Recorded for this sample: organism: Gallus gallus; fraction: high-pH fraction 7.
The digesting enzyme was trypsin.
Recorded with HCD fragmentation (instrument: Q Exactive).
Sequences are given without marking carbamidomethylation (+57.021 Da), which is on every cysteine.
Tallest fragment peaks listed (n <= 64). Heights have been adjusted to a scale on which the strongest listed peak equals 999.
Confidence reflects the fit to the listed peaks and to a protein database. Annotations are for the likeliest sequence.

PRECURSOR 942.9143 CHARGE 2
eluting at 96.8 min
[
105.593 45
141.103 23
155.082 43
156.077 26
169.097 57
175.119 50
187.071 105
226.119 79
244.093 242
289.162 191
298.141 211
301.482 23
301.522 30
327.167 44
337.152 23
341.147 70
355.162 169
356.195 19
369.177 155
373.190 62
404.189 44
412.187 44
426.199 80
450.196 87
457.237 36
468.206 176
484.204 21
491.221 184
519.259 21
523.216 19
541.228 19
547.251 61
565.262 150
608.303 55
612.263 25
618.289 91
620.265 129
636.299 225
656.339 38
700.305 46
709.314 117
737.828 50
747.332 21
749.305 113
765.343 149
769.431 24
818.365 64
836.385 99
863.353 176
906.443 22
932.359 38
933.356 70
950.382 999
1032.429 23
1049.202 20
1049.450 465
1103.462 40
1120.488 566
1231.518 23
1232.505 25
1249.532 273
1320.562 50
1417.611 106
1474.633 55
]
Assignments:
y1 +R: 175.119
y2 +N: 289.162
y3 +D: 404.189
y4 +S: 491.221
y5 +E: 620.265
y6 +E: 749.305
y7 +N: 863.353
y8 +S: 950.382
y9 +V: 1049.450
y10 +A: 1120.488
y11 +E: 1249.532
y12 +A: 1320.562
y13 +P: 1417.611
y13^2: 709.314
y14 +G: 1474.633
y14^2: 737.828
b5: 468.206
b6 +P: 565.262
b7 +A: 636.299
b8 +E: 765.343
b9 +A: 836.385
y8-H2O: 932.359
y8-NH3: 933.356
y9-NH3: 1032.429
y10-NH3: 1103.462
y11-H2O: 1231.518
y11-NH3: 1232.505
y13-H2O^2: 700.305
b5-H2O: 450.196
b6-H2O: 547.251
b7-H2O: 618.289
b8-H2O: 747.332
b9-H2O: 818.365
a7: 608.303
PA-CO internal: 141.103
GP internal: 155.082
PA internal: 169.097
GE internal: 187.071
GPA internal: 226.119
NE internal: 244.093
PAE internal: 298.141
GEGP internal: 341.147
EGPA internal: 355.162
PAEA internal: 369.177
Proposed sequence: (-17.03)-QLGEGPAEAVSNEESDNR
Match probability: 0.99
Formula: C75H117N23O34
Theoretical neutral mass: 1883.8133 Da
Precursor error: +0.4 ppm
Source protein: Structural maintenance of chromosomes protein (SMC4, Q8AWB9)
Taxon: Gallus gallus
Neutral mass: 1883.814 Da
Stretches of unproven order: Q1-E4